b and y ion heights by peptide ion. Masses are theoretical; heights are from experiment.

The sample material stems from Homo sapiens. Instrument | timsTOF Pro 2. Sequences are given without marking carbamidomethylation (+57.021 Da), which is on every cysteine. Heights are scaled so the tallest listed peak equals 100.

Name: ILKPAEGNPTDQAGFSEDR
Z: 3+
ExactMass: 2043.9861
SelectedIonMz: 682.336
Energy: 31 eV
mass: [611.770, 845.869, 909.406, 511.287, 823.467, 653.289, 652.403, 227.175, 781.348, 506.221, 668.349, 1024.433, 1222.533, 710.310, 419.188, 1136.595, 1335.690, 709.424, 632.830, 1021.568, 1264.653, 966.458, 1125.481]
rel: [100, 94, 90, 84, 81, 65, 63, 55, 53, 47, 47, 43, 41, 40, 39, 38, 38, 36, 33, 31, 29, 28, 25]
annotation: ["y11++", "y16++", "y8", "b10++", "b8", "y5", "b6", "b2", "y7", "y4", "b13++", "y9", "y11", "y6", "y3", "b11", "b13", "b7", "b12++", "b10", "b12", "y18++", "y10"]

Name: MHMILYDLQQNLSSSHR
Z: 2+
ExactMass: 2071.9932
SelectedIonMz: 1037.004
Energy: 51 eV
mass: [1284.629, 486.242, 513.231, 269.107, 626.315, 1017.490, 573.274, 400.147, 1500.734, 800.401, 1447.692, 686.358, 1169.602, 1056.518, 904.406, 928.460, 789.379]
rel: [100, 76, 76, 64, 64, 64, 54, 49, 46, 38, 36, 34, 33, 32, 31, 31, 16]
annotation: ["y11", "y4", "b4", "b2", "b5", "b8", "y5", "b3", "b12", "y7", "y12", "y6", "y10", "y9", "b7", "y8", "b6"]

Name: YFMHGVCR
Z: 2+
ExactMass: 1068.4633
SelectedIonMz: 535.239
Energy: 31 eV
mass: [759.339, 906.407, 628.298, 311.139, 491.239, 434.218]
rel: [100, 62, 59, 57, 51, 4]
annotation: ["y6", "y7", "y5", "b2", "y4", "y3"]

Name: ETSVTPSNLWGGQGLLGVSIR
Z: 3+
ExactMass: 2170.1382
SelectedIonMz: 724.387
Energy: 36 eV
mass: [827.457, 816.373, 474.303, 375.235, 644.409, 757.493, 702.330, 877.981, 531.325, 1056.616, 1242.695, 518.246, 929.457, 814.515]
rel: [100, 60, 58, 54, 47, 46, 46, 41, 40, 39, 21, 20, 18, 13]
annotation: ["y16++", "b8", "y4", "y3", "y6", "y7", "b7", "y17++", "y5", "y11", "y12", "b5", "b9", "y8"]

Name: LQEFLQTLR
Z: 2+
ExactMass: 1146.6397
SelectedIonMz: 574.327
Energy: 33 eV
mass: [906.504, 517.309, 777.462, 518.261, 371.193, 389.251, 1034.563, 630.393]
rel: [100, 69, 42, 30, 26, 25, 15, 11]
annotation: ["y7", "y4", "y6", "b4", "b3", "y3", "y8", "y5"]

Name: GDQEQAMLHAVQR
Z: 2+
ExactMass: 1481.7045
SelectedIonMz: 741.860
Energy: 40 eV
mass: [610.342, 925.504, 402.246, 303.178, 723.426, 760.293, 473.283, 430.157, 1010.436, 854.466, 629.253, 1053.562, 1180.542, 1182.605, 558.215, 301.114, 873.377]
rel: [100, 78, 69, 45, 37, 29, 26, 20, 19, 18, 18, 17, 17, 17, 16, 15, 6]
annotation: ["y5", "y8", "y3", "y2", "y6", "b7", "y4", "b4", "b9", "y7", "b6", "y9", "b11", "y10", "b5", "b3", "b8"]

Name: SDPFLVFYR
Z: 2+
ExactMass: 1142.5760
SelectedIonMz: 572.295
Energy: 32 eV
mass: [697.403, 584.319, 941.524, 844.472, 485.251, 300.119]
rel: [100, 86, 52, 49, 40, 29]
annotation: ["y5", "y4", "y7", "y6", "y3", "b3"]

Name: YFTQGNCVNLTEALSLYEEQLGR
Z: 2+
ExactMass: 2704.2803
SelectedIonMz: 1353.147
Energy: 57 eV
mass: [1407.711, 602.326, 412.187, 871.340, 731.368, 1007.516, 1207.632, 473.283, 894.432, 597.267, 1197.536, 1427.626, 970.409, 540.245, 1094.548, 1084.452, 1508.759, 1278.669]
rel: [100, 82, 71, 69, 68, 57, 55, 52, 49, 48, 43, 43, 43, 42, 35, 35, 33, 14]
annotation: ["y12", "y5", "b3", "b7", "y6", "y8", "y10", "y4", "y7", "b5", "b10", "b12", "b8", "b4", "y9", "b9", "y13", "y11"]

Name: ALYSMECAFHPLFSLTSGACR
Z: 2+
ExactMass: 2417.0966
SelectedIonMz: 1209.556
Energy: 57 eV
mass: [998.472, 764.372, 1208.609, 651.288, 550.240, 1073.443, 1345.668, 566.264, 1210.502, 851.404]
rel: [100, 86, 60, 54, 51, 48, 48, 47, 45, 24]
annotation: ["y9", "y7", "y11", "y6", "y5", "b9", "y12", "b5", "b10", "y8"]

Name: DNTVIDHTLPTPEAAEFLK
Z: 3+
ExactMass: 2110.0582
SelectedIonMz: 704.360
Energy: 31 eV
mass: [608.335, 230.077, 795.363, 784.901, 331.125, 904.477, 1005.525, 430.193, 551.793, 896.411, 1009.495, 1102.578, 807.425, 452.742, 607.345]
rel: [100, 99, 90, 78, 74, 63, 60, 58, 58, 55, 48, 38, 15, 6, 6]
annotation: ["y11++", "b2", "b7", "y14++", "b3", "y8", "y9", "b4", "y10++", "b8", "b9", "y10", "y7", "y8++", "y5"]